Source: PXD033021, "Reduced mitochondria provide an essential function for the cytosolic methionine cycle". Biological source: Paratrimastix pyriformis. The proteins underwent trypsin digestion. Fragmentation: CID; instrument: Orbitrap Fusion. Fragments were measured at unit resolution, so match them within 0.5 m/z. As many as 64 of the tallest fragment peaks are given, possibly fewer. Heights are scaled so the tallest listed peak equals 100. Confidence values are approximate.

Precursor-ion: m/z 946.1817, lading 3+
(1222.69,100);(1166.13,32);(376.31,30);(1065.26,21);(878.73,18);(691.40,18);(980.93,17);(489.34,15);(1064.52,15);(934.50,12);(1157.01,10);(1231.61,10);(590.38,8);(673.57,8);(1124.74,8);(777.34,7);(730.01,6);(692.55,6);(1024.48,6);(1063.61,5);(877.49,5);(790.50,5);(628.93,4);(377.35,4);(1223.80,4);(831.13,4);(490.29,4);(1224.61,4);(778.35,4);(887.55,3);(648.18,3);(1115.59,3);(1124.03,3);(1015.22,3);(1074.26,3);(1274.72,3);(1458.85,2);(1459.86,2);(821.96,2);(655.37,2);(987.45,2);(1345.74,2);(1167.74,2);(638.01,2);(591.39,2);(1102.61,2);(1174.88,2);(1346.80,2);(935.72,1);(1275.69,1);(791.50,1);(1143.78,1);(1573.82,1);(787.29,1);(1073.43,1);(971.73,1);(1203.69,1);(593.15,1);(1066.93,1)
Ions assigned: y1 = 376.31 | y2 = 489.34 | y3 = 590.38 | y4 = 691.40 | y5 = 790.50 | y6 = 877.49 | y8 = 1063.61 | b5 = 777.34 | b7 = 987.45 | b10 = 1274.72 | b11 = 1345.74 | b12 = 1458.85 | b12++ = 730.01 | b13 = 1573.82 | b14++ = 831.13 | b15++ = 887.55 | b17++ = 980.93 | b20++ = 1124.03 | b22++ = 1231.61 | b14-H2O++ = 821.96 | b15-H2O++ = 878.73 | b19-H2O++ = 1064.52 | y1 M+1 = 377.35 | y2 M+1 = 490.29 | y3 M+1 = 591.39 | y4 M+1 = 692.55 | y5 M+1 = 791.50 | b10 M+1 = 1275.69 | b11 M+1 = 1346.80 | b12 M+1 = 1459.86
Proposed sequence: [+229.1629]-MTSVEPIDTAALDSIDASVTTIK[+229.1629]
Confidence in the match: 0.99
Modifications: a TMT 6/10/11-plex tag on the N-terminus and a TMT 6/10/11-plex tag on K23
Elemental formula: C117[13C]8H212N26[15N]2O43S
Calculated mass: 2835.5193 Da
Precursor error: +1.4 ppm
Share of listed intensity explained: 46%
From protein: Uncharacterized protein (PAPYR_757, A0ABQ8UYV0)
Protein's organism: Paratrimastix pyriformis
Observed mass: 2835.523 Da
Order not fixed by the main ion series: M1-E5, P6-I7, D8-A10, D16-A17